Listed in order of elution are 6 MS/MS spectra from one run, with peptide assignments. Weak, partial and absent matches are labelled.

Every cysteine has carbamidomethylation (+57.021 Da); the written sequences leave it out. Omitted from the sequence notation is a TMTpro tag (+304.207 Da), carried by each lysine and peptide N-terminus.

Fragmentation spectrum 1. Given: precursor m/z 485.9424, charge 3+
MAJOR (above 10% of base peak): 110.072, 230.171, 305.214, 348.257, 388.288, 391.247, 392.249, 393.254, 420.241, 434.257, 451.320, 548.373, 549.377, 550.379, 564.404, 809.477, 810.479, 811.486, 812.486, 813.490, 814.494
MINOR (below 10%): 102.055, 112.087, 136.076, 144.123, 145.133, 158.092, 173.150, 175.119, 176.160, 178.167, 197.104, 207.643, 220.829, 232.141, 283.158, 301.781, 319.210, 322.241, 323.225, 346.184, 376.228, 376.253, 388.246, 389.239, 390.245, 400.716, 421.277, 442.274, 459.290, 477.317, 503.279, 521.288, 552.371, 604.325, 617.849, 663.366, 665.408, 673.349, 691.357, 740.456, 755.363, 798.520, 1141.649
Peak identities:
- y1 +K, 451.320
- y2 +L, 564.404
- b1 +E, 434.257
- b2 +S, 521.288
- b4 +M[Oxidation]S, 755.363
- b2-H2O, 503.279
- b3-CH4SO, 604.325
- b4-CH4SO, 691.357
- E immonium, 102.055
- H immonium, 110.072
- intact tag, 305.214
Proposed sequence: ESM[Oxidation]SHLK
Confidence: favoured

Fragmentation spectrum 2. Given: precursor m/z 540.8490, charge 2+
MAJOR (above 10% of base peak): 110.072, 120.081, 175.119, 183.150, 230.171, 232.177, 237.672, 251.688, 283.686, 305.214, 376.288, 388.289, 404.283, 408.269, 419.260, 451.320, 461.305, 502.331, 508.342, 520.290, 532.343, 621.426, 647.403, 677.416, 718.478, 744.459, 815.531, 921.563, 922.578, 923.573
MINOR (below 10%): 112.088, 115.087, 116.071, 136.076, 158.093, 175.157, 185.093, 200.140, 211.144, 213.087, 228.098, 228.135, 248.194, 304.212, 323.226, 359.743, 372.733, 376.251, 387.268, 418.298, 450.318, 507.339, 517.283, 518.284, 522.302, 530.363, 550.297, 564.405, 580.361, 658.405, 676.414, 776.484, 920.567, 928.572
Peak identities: nothing assigned
Proposed sequence: not identified

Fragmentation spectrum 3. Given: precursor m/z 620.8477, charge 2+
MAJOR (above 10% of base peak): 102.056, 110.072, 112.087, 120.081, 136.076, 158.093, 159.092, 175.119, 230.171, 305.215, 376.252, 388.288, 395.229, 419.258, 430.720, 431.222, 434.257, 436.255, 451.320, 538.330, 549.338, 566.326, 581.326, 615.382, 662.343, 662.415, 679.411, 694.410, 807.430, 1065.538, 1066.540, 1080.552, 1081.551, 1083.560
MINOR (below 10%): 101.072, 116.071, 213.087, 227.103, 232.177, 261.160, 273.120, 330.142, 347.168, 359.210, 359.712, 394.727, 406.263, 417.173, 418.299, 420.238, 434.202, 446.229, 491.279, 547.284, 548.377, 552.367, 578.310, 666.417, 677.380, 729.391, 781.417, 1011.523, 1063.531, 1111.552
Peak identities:
- y1 +R, 175.119
- y3 +GD, 347.168
- y4 +S, 434.202
- y5 +L, 547.284
- y7 +FL, 807.430
- b1 +E, 434.257
- b2 +F, 581.326
- b3 +L, 694.410
- y1-NH3, 158.093
- y2-NH3, 273.120
- y3-NH3, 330.142
- y4-NH3, 417.173
- a1, 406.263
- a3, 666.417
- E immonium, 102.056
- R-NH3 immonium, 112.087
- F immonium, 120.081
- intact tag, 305.215
Proposed sequence: EFLLSGDR
Confidence: probable

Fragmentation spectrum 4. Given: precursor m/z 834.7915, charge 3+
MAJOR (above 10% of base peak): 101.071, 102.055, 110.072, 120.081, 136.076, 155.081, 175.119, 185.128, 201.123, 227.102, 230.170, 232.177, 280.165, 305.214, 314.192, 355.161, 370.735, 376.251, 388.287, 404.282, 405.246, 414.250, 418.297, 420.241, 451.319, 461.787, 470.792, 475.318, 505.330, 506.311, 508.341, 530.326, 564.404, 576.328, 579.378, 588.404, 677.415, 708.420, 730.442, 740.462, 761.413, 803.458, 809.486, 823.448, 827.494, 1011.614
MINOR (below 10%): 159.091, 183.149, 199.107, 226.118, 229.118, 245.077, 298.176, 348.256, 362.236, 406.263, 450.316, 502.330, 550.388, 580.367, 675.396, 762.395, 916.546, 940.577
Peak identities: nothing assigned
Proposed sequence: unassigned

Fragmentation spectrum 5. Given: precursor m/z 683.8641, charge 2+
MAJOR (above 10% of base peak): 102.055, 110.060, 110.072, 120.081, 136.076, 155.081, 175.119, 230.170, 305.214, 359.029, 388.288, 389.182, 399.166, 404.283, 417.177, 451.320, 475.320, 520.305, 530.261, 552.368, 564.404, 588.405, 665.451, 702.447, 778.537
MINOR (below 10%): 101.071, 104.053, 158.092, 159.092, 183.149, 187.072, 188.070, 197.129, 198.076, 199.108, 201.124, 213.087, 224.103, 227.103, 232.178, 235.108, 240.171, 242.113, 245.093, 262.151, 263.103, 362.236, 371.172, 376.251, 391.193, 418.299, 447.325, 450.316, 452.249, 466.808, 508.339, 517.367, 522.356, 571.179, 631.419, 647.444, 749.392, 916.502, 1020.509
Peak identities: nothing assigned
Proposed sequence: no peptide assigned

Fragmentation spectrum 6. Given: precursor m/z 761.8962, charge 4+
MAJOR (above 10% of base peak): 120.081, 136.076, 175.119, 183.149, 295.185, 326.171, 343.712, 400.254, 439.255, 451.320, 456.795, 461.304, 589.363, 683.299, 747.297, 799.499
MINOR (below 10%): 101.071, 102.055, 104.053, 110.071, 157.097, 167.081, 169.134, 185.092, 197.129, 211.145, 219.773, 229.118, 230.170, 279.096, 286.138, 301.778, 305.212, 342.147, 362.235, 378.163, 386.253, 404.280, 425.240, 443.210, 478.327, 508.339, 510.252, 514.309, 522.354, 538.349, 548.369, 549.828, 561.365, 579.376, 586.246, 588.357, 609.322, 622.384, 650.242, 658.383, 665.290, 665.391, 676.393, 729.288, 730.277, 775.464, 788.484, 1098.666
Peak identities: nothing assigned
Proposed sequence: not identified

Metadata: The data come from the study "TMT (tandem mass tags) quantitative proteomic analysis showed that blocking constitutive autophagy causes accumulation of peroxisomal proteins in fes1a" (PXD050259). The sample was obtained from Arabidopsis thaliana. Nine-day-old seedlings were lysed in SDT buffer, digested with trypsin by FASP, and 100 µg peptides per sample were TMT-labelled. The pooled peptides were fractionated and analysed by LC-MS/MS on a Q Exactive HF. The sample: material: seedlings; medium: MS solid medium. Digestion enzyme: trypsin. Tandem mass spectra were obtained on Q Exactive HF by means of HCD fragmentation.